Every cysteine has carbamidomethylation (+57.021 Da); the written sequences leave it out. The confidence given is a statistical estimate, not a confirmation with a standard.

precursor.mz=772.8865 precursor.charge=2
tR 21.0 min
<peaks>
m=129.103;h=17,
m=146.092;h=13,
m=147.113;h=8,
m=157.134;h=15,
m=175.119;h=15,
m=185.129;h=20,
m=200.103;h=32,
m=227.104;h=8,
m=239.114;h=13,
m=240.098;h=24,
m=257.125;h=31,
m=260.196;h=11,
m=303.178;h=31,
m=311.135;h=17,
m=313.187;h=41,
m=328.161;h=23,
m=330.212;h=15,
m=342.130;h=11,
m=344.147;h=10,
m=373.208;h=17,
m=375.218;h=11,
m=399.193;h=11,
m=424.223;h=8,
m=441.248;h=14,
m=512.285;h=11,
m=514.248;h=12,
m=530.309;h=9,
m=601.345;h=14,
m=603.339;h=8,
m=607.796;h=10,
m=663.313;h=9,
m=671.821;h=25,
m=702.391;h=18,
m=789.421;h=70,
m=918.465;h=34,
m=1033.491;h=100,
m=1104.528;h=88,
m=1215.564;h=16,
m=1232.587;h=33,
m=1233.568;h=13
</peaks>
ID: IAQQAN(+0.98)ESTANIGAR (confident, 99%)
Modified residues: deamidation on N6; Formula: C62H105N21O25; Bond coverage: 11 of 14; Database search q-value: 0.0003; Organism: Myxococcus xanthus; Observed mass: 1543.758 Da
Assignments: 1033.491 is y10, 1104.528 is y11, 789.421 is y8, 313.187 is b3, 918.465 is y9, 1232.587 is y12, 200.103 is int. AQ, 303.178 is y3, 257.125 is int. QQ, 671.821 is y13-18(2+), 328.161 is int. AQQ, 185.129 is b2, 702.391 is y7, 1215.564 is y12-17, 157.134 is a2, 175.119 is y1, 441.248 is b4, 601.345 is y6, 512.285 is b5, 607.796 is y12-18(2+), 530.309 is y5, 424.223 is b4-17

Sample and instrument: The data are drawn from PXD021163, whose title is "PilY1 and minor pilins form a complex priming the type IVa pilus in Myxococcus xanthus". Organism(s): Myxococcus xanthus DK 1622. The sample: strain: DK1622 derivative. Digested with trypsin. The spectra were recorded on Q Exactive.